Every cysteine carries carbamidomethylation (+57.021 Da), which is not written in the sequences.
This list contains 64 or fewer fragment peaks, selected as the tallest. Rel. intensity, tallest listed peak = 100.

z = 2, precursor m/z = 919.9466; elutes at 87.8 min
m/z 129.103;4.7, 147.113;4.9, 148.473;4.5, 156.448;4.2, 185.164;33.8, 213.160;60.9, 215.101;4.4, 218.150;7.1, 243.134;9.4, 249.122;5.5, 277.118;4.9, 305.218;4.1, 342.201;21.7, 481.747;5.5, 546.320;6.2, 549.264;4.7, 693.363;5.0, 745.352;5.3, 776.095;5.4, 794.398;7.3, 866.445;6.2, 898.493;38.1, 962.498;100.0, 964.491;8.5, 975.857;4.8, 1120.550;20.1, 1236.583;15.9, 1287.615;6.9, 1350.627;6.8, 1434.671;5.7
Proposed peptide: VLEFDDGTPATM(+15.99)SQIAK
Probability: 99%
PTMs: oxidation on M12
Chemical formula: C79H127N19O29S
Share of listed intensity explained: 81%
Protein: Cytochrome c1, heme protein, mitochondrial (CYC1, P08574)
Residues: 252-268
Order taken from the database: V1-L2, G7-T8, P9-A10, S13-I15
Marked peaks: y_1-18 (129.103), y_1 (147.113), a_2 (185.164), b_2 (213.160), y_2 (218.150), int LE (243.134), int EF-28 (249.122), int EF (277.118), b_3 (342.201), y_9^2 (481.747), y_5 (546.320), y_6 (693.363), y_7 (794.398), y_9-64 (898.493), y_9 (962.498), y_11 (1120.550), y_13 (1350.627)

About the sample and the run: The origin of the sample is Homo sapiens. Sample conditions: method: Q Exactive, LC-MS/MS. The technique used to fragment the peptides was HCD.